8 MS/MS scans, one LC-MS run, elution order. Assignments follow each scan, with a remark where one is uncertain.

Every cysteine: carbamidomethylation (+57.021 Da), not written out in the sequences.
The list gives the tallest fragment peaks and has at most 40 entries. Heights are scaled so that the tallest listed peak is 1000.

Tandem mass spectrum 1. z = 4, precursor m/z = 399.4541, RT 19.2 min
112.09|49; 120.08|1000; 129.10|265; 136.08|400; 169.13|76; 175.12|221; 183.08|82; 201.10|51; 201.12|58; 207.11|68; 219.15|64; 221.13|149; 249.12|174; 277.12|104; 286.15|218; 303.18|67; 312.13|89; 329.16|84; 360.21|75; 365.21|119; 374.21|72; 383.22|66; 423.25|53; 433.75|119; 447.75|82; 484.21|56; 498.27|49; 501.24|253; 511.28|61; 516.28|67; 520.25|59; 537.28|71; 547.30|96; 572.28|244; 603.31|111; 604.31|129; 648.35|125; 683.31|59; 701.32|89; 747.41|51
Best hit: TFRDKVFEADT(-h2o)QR
Confidence: 50%
Could also be: TFRDKVFEAD(-h2o)TQR, 40%
The fragments leave the site open.
Organism: Caulobacter vibrioides
Peak identities for the leading candidate:
ion	m/z
imm R-NH3	112.09
imm F	120.08
y1+	175.12
a2+	221.13
b2+	249.12
internal FE	277.12
y2-NH3+	286.15
y2+	303.18
b6-H2O++	365.21
b6++	374.21
b7++	447.75
y4-NH3+	484.21
y4+	501.24
b4+	520.25
internal FRDK	547.30
y5+	572.28
b5+	648.35
y6-H2O+	683.31
y6+	701.32
b6+	747.41

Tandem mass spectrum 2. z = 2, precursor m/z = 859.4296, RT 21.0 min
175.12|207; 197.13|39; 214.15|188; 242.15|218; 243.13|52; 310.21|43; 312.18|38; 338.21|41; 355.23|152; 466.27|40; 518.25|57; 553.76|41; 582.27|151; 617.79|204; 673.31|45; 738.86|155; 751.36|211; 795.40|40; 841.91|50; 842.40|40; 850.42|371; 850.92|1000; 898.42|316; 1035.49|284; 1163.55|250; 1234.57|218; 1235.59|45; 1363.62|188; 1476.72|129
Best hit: QLLEAGAHFGH(ox)QTHR
Confidence: 60%
Could also be: QLLEAGAHFGHQTH(ox)R, 15%; something unlisted, 25%
The fragments leave the site open.
Peak identities for the leading candidate:
ion	m/z
y1+	175.12
a2+	214.15
b2+	242.15
internal LE	243.13
y2+	312.18
b3-NH3+	338.21
b3+	355.23
b4-H2O+	466.27
y8++	518.25
y9++	553.76
y10++	582.27
y11++	617.79
y12-H2O++	673.31
y13++	738.86
y6+	751.36
y14++	795.40
parent-H2O++	850.42
parent-NH3++	850.92
y7+	898.42
y8+	1035.49
y10+	1163.55
y11+	1234.57
y12+	1363.62
y13+	1476.72

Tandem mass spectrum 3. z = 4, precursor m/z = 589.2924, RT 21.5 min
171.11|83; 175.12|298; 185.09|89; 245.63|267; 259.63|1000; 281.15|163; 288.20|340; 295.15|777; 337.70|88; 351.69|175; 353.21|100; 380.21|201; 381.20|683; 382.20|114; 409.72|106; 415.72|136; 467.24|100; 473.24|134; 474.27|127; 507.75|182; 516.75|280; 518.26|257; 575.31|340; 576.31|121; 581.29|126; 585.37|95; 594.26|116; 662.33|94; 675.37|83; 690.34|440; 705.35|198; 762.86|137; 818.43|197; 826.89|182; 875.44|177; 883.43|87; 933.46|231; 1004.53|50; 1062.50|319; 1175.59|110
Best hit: RSHHALGAN(deam)SFIEDKDTGELR
Confidence: 99%
Could also be: none close
Elemental formula: C99H156N32O35; Organism: Caulobacter vibrioides
Peak identities:
ion	m/z
internal LG	171.11
y1+	175.12
b4++	259.63
y2+	288.20
b5++	295.15
b6++	351.69
a3+	353.21
b7++	380.21
b3+	381.20
y7++	409.72
b8++	415.72
y8++	467.24
b9++	473.24
y4+	474.27
b10-H2O++	507.75
b10++	516.75
b4+	518.26
y5+	575.31
b11-H2O++	581.29
y6+	690.34
y12++	705.35
y13++	762.86
y7+	818.43
y15++	826.89
y16++	883.43
y8+	933.46
y9+	1062.50
y10+	1175.59

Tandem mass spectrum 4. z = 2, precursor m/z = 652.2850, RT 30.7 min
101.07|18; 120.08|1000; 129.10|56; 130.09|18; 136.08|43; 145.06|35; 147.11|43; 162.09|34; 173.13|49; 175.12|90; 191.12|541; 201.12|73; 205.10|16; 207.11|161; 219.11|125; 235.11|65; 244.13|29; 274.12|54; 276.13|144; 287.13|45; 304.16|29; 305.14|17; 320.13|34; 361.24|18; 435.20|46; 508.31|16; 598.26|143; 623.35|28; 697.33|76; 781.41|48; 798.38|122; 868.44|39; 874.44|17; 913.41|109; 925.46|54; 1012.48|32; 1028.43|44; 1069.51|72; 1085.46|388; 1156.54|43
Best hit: AFGDDTVYMER
Confidence: 99%
Could also be: none close
Elemental formula: C56H82N14O20S; Organism: Caulobacter vibrioides
Peak identities:
ion	m/z
imm F	120.08
imm Y	136.08
internal TV-CO	173.13
y1+	175.12
a2+	191.12
internal TV	201.12
internal FG	205.10
b2+	219.11
b3+	276.13
y2-NH3+	287.13
y2+	304.16
internal FGD	320.13
y3+	435.20
y4+	598.26
y5+	697.33
y6+	798.38
y7+	913.41
y8+	1028.43
y9+	1085.46

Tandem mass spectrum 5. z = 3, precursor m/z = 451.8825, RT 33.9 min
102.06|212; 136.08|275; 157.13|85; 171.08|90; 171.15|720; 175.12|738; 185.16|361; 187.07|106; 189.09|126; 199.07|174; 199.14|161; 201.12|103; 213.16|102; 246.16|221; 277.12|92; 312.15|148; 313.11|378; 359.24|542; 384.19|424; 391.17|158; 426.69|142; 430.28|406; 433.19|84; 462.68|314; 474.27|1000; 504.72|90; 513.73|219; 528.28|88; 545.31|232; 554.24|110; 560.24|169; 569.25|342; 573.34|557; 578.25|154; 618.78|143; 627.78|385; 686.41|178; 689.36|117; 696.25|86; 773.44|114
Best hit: VVESGDALDAIAR and a calcium ion in place of two protons (+37.947 Da), position not fixed by the fragments
Confidence: 90%
Could also be: none close
Organism: Caulobacter vibrioides
Peak identities:
ion	m/z
imm E	102.06
a2+	171.15
y1+	175.12
internal DA	187.07
b2+	199.14
y2+	246.16
y3+	359.24
y4+	430.28
y8-NH3++	433.19
y10-H2O++	504.72
y10++	513.73
y5-NH3+	528.28
y5+	545.31
y11-H2O++	569.25
y11++	578.25
y12-H2O++	618.78
y12++	627.78
b7+	696.25

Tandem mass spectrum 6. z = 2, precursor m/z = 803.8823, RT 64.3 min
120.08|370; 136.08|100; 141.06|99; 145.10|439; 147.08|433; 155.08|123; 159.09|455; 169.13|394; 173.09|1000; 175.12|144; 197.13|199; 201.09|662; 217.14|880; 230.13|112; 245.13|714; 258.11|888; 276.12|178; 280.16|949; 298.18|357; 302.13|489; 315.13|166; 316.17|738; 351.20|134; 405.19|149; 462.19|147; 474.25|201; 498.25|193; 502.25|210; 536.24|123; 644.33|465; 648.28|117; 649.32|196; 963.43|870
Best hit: MIAWFGGAEPVTAEGA
Confidence: 90%
Could also be: none close
Elemental formula: C73H107N17O22S; Organism: Caulobacter vibrioides
Peak identities:
ion	m/z
imm F	120.08
internal TA-CO	145.10
y2+	147.08
internal TA-H2O	155.08
imm W	159.09
internal PV-CO	169.13
internal TA	173.09
internal PV	197.13
internal AE	201.09
a2+	217.14
b2+	245.13
y3-H2O+	258.11
y3+	276.12
internal PVT-H2O	280.16
internal PVT	298.18
internal TAE	302.13
internal GGAE	315.13
b3+	316.17
internal AWF	405.19
a4+	474.25
internal PVTAE	498.25
b4+	502.25
y7+	644.33
b5+	649.32
b9+	963.43

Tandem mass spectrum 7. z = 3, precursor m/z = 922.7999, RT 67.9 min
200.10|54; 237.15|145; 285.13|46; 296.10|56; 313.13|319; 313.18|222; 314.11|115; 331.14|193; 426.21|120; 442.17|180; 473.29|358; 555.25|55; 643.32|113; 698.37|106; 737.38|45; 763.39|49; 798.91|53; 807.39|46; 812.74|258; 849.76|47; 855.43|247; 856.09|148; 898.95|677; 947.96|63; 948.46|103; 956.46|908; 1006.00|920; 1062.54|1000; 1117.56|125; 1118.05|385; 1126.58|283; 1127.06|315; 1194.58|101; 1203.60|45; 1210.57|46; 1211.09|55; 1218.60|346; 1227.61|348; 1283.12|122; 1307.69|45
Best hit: IAQW(ox)QLVDSNAEALSFFELDAARR
Confidence: 40%
Could also be: something unlisted, 60%
Peak identities:
ion	m/z
internal AQ	200.10
y4++	237.15
b3+	313.18
internal QW(ox)	331.14
y4+	473.29
b5+	643.32
y12++	698.37
y15++	855.43
y16++	898.95
y17-NH3++	947.96
y17-NH3++ isotope	948.46
y17++	956.46
y18++	1006.00
y19++	1062.54
y20-H2O++	1117.56
y20-NH3++	1118.05
y20++	1126.58
y10-NH3+	1194.58
y21-H2O++	1218.60
y21++	1227.61
y22-NH3++	1283.12

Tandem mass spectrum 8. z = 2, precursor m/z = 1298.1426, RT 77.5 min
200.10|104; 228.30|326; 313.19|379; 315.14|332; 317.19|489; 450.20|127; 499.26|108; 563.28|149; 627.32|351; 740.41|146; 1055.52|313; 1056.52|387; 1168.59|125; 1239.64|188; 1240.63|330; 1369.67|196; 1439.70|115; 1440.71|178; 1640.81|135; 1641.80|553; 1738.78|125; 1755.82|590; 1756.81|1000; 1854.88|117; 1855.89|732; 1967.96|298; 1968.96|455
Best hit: IAQWQLVDSN(deam)AEALSFFELDAAR
Confidence: 40%
Could also be: something unlisted, 60%
Peak identities:
ion	m/z
internal AQ	200.10
b3+	313.19
internal QW	315.14
y3+	317.19
b4+	499.26
b5+	627.32
b6+	740.41
y9+	1055.52
y9+ isotope	1056.52
y10+	1168.59
y11+	1239.64
y13+	1439.70
y13+ isotope	1440.71
y15+	1641.80
y16-H2O+	1738.78
y16+	1756.81
y17+	1855.89
y18+	1968.96

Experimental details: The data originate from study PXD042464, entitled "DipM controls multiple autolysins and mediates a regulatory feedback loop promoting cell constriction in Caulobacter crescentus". Species of origin: Caulobacter vibrioides. The sample: strain: NA1000 derivative; material: cells; extract: anti-FLAG co-immunoprecipitation after formaldehyde crosslinking. enzyme=trypsin. The mass spectrometer used was Q Exactive Plus, with HCD as the fragmentation method.